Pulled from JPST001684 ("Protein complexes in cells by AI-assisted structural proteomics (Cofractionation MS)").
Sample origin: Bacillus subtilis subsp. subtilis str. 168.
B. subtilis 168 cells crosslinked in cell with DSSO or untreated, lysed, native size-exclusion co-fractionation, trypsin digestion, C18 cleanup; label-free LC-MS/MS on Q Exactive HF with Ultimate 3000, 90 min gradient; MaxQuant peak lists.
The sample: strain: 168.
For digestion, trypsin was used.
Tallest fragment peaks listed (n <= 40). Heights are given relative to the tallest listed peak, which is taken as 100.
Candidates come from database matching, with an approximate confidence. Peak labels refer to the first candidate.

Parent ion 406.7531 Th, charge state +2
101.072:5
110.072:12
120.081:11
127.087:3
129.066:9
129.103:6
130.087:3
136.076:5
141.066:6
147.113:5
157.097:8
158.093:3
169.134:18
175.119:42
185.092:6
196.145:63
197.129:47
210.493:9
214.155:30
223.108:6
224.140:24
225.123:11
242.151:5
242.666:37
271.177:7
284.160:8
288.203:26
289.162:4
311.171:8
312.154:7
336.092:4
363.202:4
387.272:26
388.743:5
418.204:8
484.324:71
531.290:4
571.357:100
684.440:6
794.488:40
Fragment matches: y1 = 175.12 | y2 = 288.20 | y3 = 387.27 | y4 = 484.32 | y4^2+ = 242.67 | y5 = 571.36 | y6 = 684.44 | b2 = 242.15 | y1-NH3 = 158.09 | y2-NH3 = 271.18 | b2-H2O = 224.14 | b2-NH3 = 225.12 | b3-H2O = 311.17 | b3-NH3 = 312.15 | a1 = 101.07 | a2 = 214.16 | SP-CO internal = 157.10 | PV-CO internal = 169.13 | SP internal = 185.09 | PV internal = 197.13 | SPV internal = 284.16
Best match: QLSPVLR
Confidence: firm, 99%
Alternative assignments: nothing close
Formula: C36H65N11O10 | Calculated mass: 811.4916 Da | Mass error: +0.1 ppm | Explained intensity: 70% | Precursor neutral mass: 811.492 Da